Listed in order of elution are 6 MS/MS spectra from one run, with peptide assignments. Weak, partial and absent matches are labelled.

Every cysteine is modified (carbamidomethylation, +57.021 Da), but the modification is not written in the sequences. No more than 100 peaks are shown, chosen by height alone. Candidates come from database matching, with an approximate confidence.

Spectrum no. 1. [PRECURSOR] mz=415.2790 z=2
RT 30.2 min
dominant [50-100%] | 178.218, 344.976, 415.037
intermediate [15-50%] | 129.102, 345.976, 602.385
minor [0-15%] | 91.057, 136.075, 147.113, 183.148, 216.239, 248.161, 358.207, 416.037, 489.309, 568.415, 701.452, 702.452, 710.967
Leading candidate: KVLIQTK
Conf.: highly likely
Modified residues: none
Measured neutral mass: 828.543 Da
Peak identities:
| m/z | ion |
|---|---|
| 129.102 | y1-H2O |
| 147.113 | y1 |
| 248.161 | y2 |
| 358.207 | y3-H2O |
| 489.309 | y4 |
| 602.385 | y5 |
| 701.452 | y6 |
| 702.452 | y6 isotope |

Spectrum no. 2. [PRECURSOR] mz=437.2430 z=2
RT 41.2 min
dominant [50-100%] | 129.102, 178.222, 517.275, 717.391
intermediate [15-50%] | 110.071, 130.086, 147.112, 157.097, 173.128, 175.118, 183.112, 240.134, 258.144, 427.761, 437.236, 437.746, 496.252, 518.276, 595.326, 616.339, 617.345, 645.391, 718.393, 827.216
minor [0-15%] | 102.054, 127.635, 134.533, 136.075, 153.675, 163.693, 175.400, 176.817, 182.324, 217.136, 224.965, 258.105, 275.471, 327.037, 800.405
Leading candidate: GVTVGEGVR
Conf.: more likely than not
Measured neutral mass: 872.471 Da
Peak identities:
| m/z | ion |
|---|---|
| 102.054 | imm(E) |
| 129.102 | a2 |
| 157.097 | b2 |
| 175.118 | y1 |
| 240.134 | b3-H2O |
| 258.144 | b3 |
| 517.275 | y5 |
| 518.276 | y5 isotope |
| 616.339 | y6 |
| 617.345 | y6 isotope |
| 717.391 | y7 |
| 718.393 | y7 isotope |

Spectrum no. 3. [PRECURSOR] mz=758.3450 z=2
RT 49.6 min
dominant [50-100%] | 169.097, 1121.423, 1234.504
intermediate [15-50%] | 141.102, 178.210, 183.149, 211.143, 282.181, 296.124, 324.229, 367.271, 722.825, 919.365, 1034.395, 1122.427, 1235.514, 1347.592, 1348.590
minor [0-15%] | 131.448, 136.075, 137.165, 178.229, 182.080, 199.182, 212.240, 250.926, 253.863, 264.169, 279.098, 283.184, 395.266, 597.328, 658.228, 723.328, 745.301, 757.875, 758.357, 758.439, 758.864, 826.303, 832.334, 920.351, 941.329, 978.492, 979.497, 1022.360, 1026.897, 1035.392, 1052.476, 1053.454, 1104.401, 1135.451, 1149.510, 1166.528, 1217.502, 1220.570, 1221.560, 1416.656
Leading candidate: no peptide assigned
Measured neutral mass: 1514.675 Da

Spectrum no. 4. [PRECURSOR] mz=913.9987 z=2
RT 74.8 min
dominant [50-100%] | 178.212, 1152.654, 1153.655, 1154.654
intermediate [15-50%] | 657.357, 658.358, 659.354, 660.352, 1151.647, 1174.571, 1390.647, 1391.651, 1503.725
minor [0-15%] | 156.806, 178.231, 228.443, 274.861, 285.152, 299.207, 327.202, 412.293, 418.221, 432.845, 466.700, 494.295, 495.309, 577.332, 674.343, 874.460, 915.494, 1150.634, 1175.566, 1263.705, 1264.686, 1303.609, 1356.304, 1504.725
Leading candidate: unidentified
Measured neutral mass: 1825.983 Da

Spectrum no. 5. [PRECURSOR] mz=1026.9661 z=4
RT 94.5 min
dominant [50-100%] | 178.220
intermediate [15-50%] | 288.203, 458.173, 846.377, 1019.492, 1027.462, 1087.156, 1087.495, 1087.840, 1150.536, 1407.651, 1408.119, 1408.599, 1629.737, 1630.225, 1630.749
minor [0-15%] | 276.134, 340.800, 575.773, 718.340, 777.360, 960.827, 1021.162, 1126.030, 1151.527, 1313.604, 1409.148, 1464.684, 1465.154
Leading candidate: no peptide assigned
Measured neutral mass: 4103.835 Da

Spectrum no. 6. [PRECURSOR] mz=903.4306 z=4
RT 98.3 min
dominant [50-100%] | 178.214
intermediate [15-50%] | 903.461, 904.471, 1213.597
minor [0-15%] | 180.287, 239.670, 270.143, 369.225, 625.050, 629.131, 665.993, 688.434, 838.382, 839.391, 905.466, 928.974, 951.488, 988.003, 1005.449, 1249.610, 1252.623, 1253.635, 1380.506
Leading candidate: no peptide assigned
Measured neutral mass: 3609.693 Da

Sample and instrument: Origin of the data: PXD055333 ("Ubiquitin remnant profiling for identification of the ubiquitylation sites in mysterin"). Sample source (organism): Homo sapiens. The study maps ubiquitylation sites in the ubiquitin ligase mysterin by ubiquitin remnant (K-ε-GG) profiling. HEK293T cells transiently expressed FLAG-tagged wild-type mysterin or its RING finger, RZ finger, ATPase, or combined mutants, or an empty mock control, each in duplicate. Conditions of this sample: strain: HEK293T; material: cells; genotype: mysterin RING finger and ATPase mutant (H4014N/K2426A/K2775A) overexpression; extract: K-ε-GG ubiquitin remnant peptide enrichment. Enzyme: trypsin. Instrument = Orbitrap Fusion Lumos; fragmentation = HCD.